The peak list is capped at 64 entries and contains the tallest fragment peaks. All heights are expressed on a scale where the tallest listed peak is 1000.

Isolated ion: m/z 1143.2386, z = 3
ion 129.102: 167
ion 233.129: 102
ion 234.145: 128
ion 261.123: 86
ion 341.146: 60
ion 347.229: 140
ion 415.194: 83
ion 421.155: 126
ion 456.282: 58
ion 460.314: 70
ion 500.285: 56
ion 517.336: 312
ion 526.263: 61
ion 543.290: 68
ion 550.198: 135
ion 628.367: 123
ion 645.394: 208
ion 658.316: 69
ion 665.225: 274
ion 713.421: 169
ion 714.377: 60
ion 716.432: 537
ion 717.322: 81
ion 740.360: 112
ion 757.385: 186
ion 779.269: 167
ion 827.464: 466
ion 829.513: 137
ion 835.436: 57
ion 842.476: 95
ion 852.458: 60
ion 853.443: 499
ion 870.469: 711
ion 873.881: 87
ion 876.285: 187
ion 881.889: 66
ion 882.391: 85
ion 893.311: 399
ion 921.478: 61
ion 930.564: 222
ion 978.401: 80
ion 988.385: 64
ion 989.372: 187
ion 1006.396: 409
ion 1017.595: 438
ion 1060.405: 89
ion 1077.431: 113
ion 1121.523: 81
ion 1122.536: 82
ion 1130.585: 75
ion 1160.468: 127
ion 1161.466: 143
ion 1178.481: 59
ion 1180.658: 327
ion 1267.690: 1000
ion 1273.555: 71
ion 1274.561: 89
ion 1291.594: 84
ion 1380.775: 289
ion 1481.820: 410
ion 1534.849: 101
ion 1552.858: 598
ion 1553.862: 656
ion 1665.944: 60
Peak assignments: 129.10 (y1-H2O) | 233.13 (int PY-CO) | 234.15 (y2) | 261.12 (int PY) | 347.23 (y3) | 421.16 (int PYC(cam)) | 456.28 (int KDVI) | 460.31 (y4) | 517.34 (y5) | 550.20 (int PYC(cam)E) | 628.37 (y6-NH3) | 645.39 (y6) | 665.23 (int PYC(cam)ED) | 716.43 (y7) | 779.27 (int PYC(cam)EDN) | 829.51 (y8) | 881.89 (b14 2+) | 882.39 (b14 2+ isotope) | 930.56 (y9) | 1017.60 (y10) | 1130.59 (b9) | 1180.66 (y11) | 1267.69 (y12) | 1291.59 (b22-NH3 2+) | 1380.78 (y13) | 1481.82 (y14) | 1534.85 (y15-H2O) | 1552.86 (y15) | 1553.86 (y15 isotope) | 1665.94 (y16)
ID: (ac)-N(deam)KEKDVIPYC(cam)EDNNIATISYSTIAQGLLSK, 0.98
Modified residues: acetylation on the N-terminus, deamidation on N1 and carbamidomethylation on C10
Chemical formula: C149H239N37O53S

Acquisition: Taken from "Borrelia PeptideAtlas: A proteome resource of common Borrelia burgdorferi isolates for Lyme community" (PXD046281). organism=Borreliella burgdorferi. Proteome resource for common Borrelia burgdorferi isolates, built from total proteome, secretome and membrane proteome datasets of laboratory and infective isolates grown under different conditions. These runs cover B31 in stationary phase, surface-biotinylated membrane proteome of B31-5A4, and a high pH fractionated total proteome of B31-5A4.